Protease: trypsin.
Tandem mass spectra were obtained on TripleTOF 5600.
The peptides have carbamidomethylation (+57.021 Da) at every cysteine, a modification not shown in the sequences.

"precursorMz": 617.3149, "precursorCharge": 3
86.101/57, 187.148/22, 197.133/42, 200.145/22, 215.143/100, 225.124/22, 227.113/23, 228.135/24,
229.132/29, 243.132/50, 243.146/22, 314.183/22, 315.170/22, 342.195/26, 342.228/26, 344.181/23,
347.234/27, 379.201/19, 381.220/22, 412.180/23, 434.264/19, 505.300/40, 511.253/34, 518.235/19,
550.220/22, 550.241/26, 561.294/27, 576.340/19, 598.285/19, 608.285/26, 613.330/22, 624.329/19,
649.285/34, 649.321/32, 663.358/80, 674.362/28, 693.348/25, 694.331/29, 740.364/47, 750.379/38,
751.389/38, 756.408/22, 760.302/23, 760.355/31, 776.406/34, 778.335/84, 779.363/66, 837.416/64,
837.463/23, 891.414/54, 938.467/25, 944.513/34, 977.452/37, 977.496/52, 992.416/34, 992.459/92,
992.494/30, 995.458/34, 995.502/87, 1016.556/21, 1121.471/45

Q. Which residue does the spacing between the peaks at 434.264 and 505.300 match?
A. Here the gap is 71.036, a match for alanine (A) with its residue mass of 71.037.

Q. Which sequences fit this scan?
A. ELATNLNVGTSSSAASSLK
How sure: 0.99

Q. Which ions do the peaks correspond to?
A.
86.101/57 [?], 187.148/22 [?], 197.133/42 [?], 200.145/22 [?], 215.143/100 [?], 225.124/22 [b2-H2O], 227.113/23 [?], 228.135/24 [?],
229.132/29 [?], 243.132/50 [b2], 243.146/22 [?], 314.183/22 [?], 315.170/22 [?], 342.195/26 [?], 342.228/26 [?], 344.181/23 [?],
347.234/27 [y3], 379.201/19 [?], 381.220/22 [?], 412.180/23 [?], 434.264/19 [y4], 505.300/40 [y5], 511.253/34 [b5-H2O], 518.235/19 [?],
550.220/22 [?], 550.241/26 [?], 561.294/27 [?], 576.340/19 [y6], 598.285/19 [?], 608.285/26 [?], 613.330/22 [?], 624.329/19 [b6-H2O],
649.285/34 [?], 649.321/32 [?], 663.358/80 [y7], 674.362/28 [?], 693.348/25 [?], 694.331/29 [?], 740.364/47 [?], 750.379/38 [?],
751.389/38 [?], 756.408/22 [?], 760.302/23 [?], 760.355/31 [?], 776.406/34 [?], 778.335/84 [?], 779.363/66 [?], 837.416/64 [y9],
837.463/23 [b8-H2O], 891.414/54 [?], 938.467/25 [y10], 944.513/34 [?], 977.452/37 [?], 977.496/52 [y11-H2O], 992.416/34 [?], 992.459/92 [?],
992.494/30 [?], 995.458/34 [?], 995.502/87 [y11], 1016.556/21 [?], 1121.471/45 [?]

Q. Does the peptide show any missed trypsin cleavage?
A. No site was missed.

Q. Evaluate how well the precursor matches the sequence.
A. Using the theoretical m/z of 617.3216, one obtains an error of -10.8 ppm.

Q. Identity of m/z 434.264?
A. That's y4 at m/z 434.264, in other words the last 4 residues (SSLK), charge 1+.